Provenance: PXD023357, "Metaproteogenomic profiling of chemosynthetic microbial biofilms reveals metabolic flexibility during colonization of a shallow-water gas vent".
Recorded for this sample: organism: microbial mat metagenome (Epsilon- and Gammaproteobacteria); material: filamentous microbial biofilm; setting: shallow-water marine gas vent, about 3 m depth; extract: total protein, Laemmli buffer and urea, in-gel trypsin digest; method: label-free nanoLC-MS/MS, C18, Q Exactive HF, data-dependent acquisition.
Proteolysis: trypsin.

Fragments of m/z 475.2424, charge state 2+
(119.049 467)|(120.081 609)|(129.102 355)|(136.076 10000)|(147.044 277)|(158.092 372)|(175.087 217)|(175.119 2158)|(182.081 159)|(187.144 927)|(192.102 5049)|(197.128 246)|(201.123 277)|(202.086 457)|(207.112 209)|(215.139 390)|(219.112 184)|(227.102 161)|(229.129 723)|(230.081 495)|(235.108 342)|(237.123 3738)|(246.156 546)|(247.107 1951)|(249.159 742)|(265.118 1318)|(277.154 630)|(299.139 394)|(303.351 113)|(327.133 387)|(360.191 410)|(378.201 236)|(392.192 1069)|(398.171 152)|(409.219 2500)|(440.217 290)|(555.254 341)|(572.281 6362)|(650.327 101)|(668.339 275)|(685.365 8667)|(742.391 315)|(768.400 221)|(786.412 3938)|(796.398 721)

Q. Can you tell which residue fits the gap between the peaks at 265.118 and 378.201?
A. The gap equals 113.083 and corresponds to leucine or isoleucine (L/I), which has a residue mass of 113.084.

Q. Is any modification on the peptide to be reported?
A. No reportable modification.

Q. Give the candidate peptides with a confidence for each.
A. YTLYYAR
Match confidence: firm

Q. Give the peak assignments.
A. 136.076 (Imm-Y), 158.092 (y1-NH3), 175.119 (y1), 187.144 (int. TL-CO), 197.128 (int. TL-H2O), 207.112 (int. YA-CO), 215.139 (int. TL), 229.129 (y2-NH3), 235.108 (int. YA), 237.123 (a2), 246.156 (y2), 247.107 (b2-H2O), 249.159 (int. LY-CO), 265.118 (b2), 277.154 (int. LY), 299.139 (int. YY-CO), 327.133 (int. YY), 360.191 (b3-H2O), 378.201 (b3), 392.192 (y3-NH3), 398.171 (int. YYA), 409.219 (y3), 440.217 (int. LYY), 555.254 (y4-NH3), 572.281 (y4), 668.339 (y5-NH3), 685.365 (y5), 768.400 (y6-H2O), 786.412 (y6)

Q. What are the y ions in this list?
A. y1, y2, y3, y4, y5 and y6.

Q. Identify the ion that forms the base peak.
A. Peak at m/z 136.076, assigned Imm-Y: the immonium ion of tyrosine.

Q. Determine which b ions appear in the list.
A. b2 and b3.